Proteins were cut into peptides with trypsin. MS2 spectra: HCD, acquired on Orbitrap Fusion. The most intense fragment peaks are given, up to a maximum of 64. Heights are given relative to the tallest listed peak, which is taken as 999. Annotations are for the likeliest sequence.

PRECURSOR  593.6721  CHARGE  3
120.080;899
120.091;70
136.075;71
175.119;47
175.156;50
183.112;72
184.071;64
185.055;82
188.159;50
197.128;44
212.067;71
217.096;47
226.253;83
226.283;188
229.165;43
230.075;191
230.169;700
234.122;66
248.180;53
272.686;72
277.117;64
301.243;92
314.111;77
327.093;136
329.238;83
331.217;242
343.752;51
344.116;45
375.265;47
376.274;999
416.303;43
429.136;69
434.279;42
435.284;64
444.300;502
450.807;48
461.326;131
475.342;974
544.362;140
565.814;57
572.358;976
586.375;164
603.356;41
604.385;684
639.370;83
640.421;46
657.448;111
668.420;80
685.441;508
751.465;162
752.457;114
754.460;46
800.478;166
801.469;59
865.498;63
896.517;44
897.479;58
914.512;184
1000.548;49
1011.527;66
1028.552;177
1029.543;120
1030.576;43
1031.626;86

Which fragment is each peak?
* 376.274 = y1 +K[+229.1629]
* 475.342 = y2 +V
* 604.385 = y3 +E
* 865.498 = y5 +NF
* 331.217 = b1 +[+229.1629]-T
* 444.300 = b2 +L
* 572.358 = b3 +Q
* 685.441 = b4 +L
* 914.512 = b6 +DN
* 1028.552 = b7 +N
* 586.375 = y3-H2O
* 668.420 = b4-NH3
* 897.479 = b6-NH3
* 1011.527 = b7-NH3
* 416.303 = a2
* 544.362 = a3
* 657.448 = a4
* 230.075 = internal DN
* 277.117 = internal FE
* 344.116 = internal DNN
* 120.080 = imm. F
* 230.169 = tag ion

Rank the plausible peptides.
* [+229.1629]-TLQLDNNFEVK[+229.1629] | 0.99

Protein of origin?
Pre-mRNA-processing factor 19 (PRPF19, Q9UMS4), residues 429 to 439.

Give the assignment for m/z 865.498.
Identity of m/z 865.498: y5 - the last 5 residues (NFEVK), charge 1+.